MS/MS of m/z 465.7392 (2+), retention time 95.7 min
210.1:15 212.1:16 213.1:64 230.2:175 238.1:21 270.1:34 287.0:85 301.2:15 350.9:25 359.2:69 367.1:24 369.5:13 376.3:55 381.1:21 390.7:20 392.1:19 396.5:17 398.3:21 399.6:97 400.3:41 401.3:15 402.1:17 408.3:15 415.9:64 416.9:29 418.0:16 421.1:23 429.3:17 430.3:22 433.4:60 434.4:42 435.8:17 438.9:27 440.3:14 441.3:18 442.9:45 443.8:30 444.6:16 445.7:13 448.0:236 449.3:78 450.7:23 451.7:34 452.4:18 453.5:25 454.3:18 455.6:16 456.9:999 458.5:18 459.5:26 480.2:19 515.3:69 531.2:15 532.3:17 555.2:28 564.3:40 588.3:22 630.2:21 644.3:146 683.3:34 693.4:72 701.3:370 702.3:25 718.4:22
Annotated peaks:
y2-NH3	213.1
y2	230.2
y3-NH3	270.1
y3 or b1	287.0
prec-H2O²⁺	456.9
b3	515.3
y6 or b4	644.3
b5-H2O	683.3
b5	701.3
b5 iso1	702.3
Sequence: (tmt)-GIDEGPN [95%]
Mods: a TMT 6/10/11-plex tag on the N-terminus; Calculated mass: 929.4657 Da; Explained intensity: 54%; Species: Rattus norvegicus; Neutral mass: 929.464 Da; Peptide ends: one end was not made by the enzyme; Stretches of unproven order: G1-D3, E4-G5, P6-N7

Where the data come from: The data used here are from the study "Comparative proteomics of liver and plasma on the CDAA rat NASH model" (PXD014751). The sample originates from Rattus norvegicus. Sample conditions: strain: Han Wistar (RjHan:WI); time: 12 weeks on diet; diet: CDAA and CSAA animals mixed in one TMT plex. Protein cleavage by trypsin. Data were collected with CID fragmentation on Orbitrap Fusion Lumos. Fragments were measured at unit resolution, so match them within 0.5 m/z.